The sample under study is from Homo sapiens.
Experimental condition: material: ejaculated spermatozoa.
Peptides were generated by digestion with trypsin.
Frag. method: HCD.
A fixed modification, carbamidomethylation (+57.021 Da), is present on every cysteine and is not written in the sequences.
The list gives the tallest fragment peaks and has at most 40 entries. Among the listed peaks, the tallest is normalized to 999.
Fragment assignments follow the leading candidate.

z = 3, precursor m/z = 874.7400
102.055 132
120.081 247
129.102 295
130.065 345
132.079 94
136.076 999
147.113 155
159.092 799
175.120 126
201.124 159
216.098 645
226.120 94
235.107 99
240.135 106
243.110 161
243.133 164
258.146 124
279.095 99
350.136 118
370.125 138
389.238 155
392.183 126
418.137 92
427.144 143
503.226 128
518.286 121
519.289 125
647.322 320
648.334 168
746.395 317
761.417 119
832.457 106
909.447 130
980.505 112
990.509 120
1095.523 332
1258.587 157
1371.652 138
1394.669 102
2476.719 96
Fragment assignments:
147.11 → y1 +K
389.24 → y3 +LE
518.29 → y4 +E
647.32 → y5 +E
746.40 → y6 +V
909.45 → y7 +Y
980.51 → y8 +A
1095.52 → y9 +D
1258.59 → y10 +Y
1371.65 → y11 +I
216.10 → b2 +TN
129.10 → y1-H2O
258.15 → y2-H2O
503.23 → b5-H2O
235.11 → int. FS
243.11 → int. NQ
243.13 → int. EI
350.14 → int. YDA
392.18 → int. IYD
102.06 → immonium E
120.08 → immonium F
136.08 → immonium Y
159.09 → immonium W
519.29 → y4 isotope
Candidate peptides: {"TNFSATANQWEIYDAYVEELEK at M+1": "90%"}
Modifications: none
Elemental formula: C118H169N27O41
Monoisotopic mass: 2620.1969 Da
Explained intensity: 74%
Protein match: Dynein axonemal intermediate chain 1 (DNAI1, Q9UI46)
Location: 219-240
Residues the ladder does not order: T1-N2, F3-E11, L20-E21